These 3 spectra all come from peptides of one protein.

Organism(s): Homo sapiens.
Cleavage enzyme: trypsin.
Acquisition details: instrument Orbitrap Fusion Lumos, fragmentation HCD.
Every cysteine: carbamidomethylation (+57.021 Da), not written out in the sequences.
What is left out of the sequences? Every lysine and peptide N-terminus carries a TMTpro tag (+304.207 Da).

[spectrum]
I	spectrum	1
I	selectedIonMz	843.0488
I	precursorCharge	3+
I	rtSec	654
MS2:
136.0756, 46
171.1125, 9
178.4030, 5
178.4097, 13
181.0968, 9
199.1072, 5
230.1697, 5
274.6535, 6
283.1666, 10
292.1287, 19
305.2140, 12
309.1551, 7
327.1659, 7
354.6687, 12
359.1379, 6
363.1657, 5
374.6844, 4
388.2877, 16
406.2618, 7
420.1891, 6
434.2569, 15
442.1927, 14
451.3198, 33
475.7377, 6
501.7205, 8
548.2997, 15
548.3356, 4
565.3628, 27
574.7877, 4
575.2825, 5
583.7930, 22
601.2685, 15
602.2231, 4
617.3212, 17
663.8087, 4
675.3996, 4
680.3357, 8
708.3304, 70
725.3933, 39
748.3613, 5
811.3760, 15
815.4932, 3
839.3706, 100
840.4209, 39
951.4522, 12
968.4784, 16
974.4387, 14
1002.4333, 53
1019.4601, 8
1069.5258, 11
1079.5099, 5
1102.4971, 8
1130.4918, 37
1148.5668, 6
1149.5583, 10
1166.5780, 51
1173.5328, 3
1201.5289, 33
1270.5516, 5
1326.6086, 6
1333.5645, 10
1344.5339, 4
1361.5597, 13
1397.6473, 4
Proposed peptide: ENCMYQACPTQDCNK
How sure: 0.99
Annotated peaks:
b4 839.37
b3 708.33
b5 1002.43
y7 1166.58
Imm-Y 136.08
y4 840.42
y3 725.39
b6 1130.49
y1 451.32
b7 1201.53
y2 565.36
y7 2+ 583.79
int(YQ) 292.13
y5 968.48
a4 811.38
b1 434.26
b2 548.30
a5 974.44
int(PTQD) 442.19
b8 1361.56
y5-NH3 951.45
cleaved tag 305.21
y6 1069.53
a8 1333.56
y7-NH3 1149.56
int(PT-CO) 171.11
int(PT-H2O) 181.10
a3 680.34
a6 1102.50
int(PTQ) 327.17
int(PTQ-H2O) 309.16
a1 406.26
y5-H2O 2+ 475.74
int(CPT) 359.14
y8 1326.61
y7-H2O 1148.57
y7-NH3 2+ 575.28
int(PT) 199.11
int(YQA) 363.17
int(PTQDC) 602.22
y7-H2O 2+ 574.79
y8 2+ 663.81
b8-NH3 1344.53
y9 1397.65
y2-NH3 548.34
a7 1173.53

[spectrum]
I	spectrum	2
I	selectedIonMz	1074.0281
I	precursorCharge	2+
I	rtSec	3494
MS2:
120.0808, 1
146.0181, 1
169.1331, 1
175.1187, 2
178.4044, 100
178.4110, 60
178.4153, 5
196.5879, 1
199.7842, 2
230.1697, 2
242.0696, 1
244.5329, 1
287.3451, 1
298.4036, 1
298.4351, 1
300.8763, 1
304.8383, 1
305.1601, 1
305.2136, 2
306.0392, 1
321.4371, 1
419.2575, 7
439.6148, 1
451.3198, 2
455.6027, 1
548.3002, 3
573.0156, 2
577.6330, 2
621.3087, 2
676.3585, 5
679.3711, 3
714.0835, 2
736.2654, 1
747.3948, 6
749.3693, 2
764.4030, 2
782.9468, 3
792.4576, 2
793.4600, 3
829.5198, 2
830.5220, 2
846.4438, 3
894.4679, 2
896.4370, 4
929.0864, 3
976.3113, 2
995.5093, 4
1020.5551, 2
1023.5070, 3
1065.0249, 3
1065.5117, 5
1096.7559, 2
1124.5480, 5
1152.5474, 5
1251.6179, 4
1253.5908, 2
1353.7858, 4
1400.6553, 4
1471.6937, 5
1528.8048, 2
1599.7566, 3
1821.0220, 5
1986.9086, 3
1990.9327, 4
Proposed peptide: NEQAFEEVFQNANFR
How sure: 0.99
Annotated peaks:
b1 419.26
b4 747.39
precursor-NH3 2+ 1065.51
y9 1124.55
y12 1471.69
b3 676.36
b7 1152.55
y11 1400.66
y7 896.44
y8 995.51
b8 1251.62
b2 548.30
b6 1023.51
y13 1599.76
precursor-H2O 2+ 1065.02
y6 749.37
y5 621.31
y10 1253.59
cleaved tag 305.21
y1 175.12
b5 894.47
Imm-F 120.08
y2-NH3 305.16

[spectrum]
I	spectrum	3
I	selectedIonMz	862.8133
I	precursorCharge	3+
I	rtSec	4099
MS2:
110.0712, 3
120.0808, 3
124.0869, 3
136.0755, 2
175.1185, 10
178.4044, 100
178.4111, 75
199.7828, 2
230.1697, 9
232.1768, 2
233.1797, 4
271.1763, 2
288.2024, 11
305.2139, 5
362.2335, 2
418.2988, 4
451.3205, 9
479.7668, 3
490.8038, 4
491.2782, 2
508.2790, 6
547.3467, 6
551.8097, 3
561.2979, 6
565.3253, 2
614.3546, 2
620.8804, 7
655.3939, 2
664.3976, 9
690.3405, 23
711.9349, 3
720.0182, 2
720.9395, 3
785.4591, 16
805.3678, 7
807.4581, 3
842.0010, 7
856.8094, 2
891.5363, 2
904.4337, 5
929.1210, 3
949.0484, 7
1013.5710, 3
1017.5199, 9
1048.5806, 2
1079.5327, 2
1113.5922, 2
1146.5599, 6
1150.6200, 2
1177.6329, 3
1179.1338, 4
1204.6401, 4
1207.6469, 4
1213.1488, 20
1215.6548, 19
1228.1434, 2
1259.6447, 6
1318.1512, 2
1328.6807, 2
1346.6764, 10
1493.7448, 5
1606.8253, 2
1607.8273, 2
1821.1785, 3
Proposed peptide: GEGKLFSLELVDESGEIR
How sure: 0.99
Annotated peaks:
y6 690.34
b9 2+ 785.46
y2 288.20
y12 1346.68
y1 175.12
b7 2+ 664.40
y9 1017.52
b12 2+ 949.05
y7 805.37
b6 2+ 620.88
b10 2+ 842.00
y10 1146.56
y11 1259.64
b5 2+ 547.35
y5 561.30
cleaved tag 305.21
y13 1493.74
y8 904.43
b4 2+ 490.80
b13 2+ 1013.57
Imm-F 120.08
b8-H2O 2+ 711.93
b8 2+ 720.94
b2 491.28
y14 iso1 1607.83
y2-NH3 271.18
precursor-H2O 3+ 856.81
b11 2+ 891.54
b7-H2O 2+ 655.39
y16 2+ 1048.58
y14 1606.83
b1 362.23

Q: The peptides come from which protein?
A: Replication protein A 70 kDa DNA-binding subunit (RPA1, P27694).

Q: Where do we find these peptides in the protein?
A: GEGKLFSLELVDESGEIR (217-234), ENCMYQACPTQDCNK (474-488), NEQAFEEVFQNANFR (554-568).

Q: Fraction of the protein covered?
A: 48 of the 616 residues, or 8%.